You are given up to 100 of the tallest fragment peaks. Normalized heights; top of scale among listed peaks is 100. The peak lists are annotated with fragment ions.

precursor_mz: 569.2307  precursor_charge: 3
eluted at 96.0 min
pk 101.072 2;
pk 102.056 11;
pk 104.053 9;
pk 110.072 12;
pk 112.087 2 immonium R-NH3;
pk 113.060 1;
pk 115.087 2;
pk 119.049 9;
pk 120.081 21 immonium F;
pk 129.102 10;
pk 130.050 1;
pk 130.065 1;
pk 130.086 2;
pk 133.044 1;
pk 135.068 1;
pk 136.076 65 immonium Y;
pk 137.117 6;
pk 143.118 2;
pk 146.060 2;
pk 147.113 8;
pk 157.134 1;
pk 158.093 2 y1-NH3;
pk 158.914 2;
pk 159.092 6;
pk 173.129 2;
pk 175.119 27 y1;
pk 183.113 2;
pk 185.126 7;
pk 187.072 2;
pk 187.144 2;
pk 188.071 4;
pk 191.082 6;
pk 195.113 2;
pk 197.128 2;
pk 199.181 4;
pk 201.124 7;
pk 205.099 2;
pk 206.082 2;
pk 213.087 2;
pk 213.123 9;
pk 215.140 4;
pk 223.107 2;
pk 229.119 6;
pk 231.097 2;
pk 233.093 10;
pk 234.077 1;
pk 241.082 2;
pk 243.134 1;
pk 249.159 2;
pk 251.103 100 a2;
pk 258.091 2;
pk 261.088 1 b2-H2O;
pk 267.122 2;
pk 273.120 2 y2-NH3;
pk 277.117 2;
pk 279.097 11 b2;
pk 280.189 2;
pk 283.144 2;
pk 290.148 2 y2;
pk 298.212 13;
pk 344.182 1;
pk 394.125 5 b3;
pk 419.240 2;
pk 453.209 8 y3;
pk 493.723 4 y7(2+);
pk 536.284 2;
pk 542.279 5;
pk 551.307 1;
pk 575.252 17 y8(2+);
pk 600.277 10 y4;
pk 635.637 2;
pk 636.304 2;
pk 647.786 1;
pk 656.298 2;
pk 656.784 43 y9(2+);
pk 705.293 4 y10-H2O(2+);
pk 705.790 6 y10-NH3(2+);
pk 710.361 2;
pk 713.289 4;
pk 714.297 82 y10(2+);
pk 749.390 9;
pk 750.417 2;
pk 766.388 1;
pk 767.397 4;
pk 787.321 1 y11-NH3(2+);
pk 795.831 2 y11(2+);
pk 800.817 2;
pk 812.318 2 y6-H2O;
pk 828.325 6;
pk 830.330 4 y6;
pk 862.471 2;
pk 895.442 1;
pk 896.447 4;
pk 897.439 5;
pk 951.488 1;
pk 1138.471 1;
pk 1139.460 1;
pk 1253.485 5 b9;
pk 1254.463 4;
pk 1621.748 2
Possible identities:
  DYDYYRDDFYDR (99%)
Elemental formula: C77H96N18O27
Calculated mass: 1704.6692 Da
Share of listed intensity explained: 62%
Source protein: RNA-binding protein Raly (RALY, Q9UKM9)
Protein positions: 115-126
Species: Homo sapiens
Order not fixed by the main ion series: none

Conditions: Organism(s): Homo sapiens. Fragmentation: HCD.